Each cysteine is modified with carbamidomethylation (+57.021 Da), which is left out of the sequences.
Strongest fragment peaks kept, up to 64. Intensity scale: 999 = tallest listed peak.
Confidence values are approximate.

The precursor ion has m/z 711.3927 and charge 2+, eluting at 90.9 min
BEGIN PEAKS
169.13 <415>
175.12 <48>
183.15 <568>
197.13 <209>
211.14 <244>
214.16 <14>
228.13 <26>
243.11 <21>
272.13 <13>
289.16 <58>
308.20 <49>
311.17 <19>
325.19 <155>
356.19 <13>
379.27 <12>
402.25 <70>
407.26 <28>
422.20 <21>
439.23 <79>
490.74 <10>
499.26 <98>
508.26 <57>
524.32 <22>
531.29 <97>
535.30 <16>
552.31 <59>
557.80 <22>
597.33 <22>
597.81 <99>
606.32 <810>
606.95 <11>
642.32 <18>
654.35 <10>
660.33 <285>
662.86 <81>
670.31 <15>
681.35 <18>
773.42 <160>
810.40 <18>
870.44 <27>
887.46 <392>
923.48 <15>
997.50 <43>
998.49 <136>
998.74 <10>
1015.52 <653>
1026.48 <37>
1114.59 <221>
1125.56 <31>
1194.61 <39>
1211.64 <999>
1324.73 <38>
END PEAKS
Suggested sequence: PLPVQNIEEINR [0.99]
Calculated monoisotopic mass: 1420.7674 Da; Precursor mass error: +2.4 ppm; Bonds covered: 11 of 11; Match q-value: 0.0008; Protein: Vitellogenin (RvY_01073-1, A0A1D1UL42); Taxon: Ramazzottius varieornatus; Measured neutral mass: 1420.771 Da
Annotation:
169.13  internal PV-CO
175.12  y1
183.15  a2
197.13  internal PV
211.14  b2
228.13  internal VQ
243.11  internal QN
272.13  y2-NH3
289.16  y2
308.20  b3
325.19  internal PVQ
356.19  internal QNI
379.27  a4
402.25  y3
407.26  b4
439.23  internal PVQN
499.26  y8-H2O++
508.26  y8++
531.29  y4
552.31  internal PVQNI
557.80  y9++
597.81  y10-NH3++
606.32  y10++
642.32  y5-H2O
654.35  y11-NH3++
660.33  y5
662.86  y11++
681.35  internal PVQNIE
773.42  y6
887.46  y7
997.50  y8-H2O
998.49  y8-NH3
1015.52  y8
1114.59  y9
1194.61  y10-NH3
1211.64  y10
1324.73  y11

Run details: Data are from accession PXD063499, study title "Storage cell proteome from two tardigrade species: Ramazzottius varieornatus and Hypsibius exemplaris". The study covers Ramazzottius varieornatus and Hypsibius exemplaris. Digestion of the proteins employed trypsin. For these measurements the instrument was Orbitrap Exploris 480 and fragmentation was done by HCD.